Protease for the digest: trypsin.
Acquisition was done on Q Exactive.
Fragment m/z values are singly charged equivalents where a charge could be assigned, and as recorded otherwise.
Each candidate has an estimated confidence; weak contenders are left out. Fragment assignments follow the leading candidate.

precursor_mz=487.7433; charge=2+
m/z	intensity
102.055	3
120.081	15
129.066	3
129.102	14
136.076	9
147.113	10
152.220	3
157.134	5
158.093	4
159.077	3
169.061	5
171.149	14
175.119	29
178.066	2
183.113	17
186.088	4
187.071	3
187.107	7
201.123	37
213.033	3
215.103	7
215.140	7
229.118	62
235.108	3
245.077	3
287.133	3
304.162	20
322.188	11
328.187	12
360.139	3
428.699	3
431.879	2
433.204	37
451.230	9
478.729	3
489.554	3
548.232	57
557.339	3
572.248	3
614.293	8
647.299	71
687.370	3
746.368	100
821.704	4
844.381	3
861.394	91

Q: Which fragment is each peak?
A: 102.055 imm E, 158.093 y1-NH3+, 175.119 y1+, 187.107 int DV-CO, 201.123 a2+, 215.103 int DV, 229.118 b2+, 245.077 int DE, 287.133 y2-NH3+, 304.162 y2+, 328.187 b3+, 433.204 y3+, 548.232 y4+, 647.299 y5+, 746.368 y6+, 861.394 y7+

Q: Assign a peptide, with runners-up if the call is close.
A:
1. IDVVDEER	0.99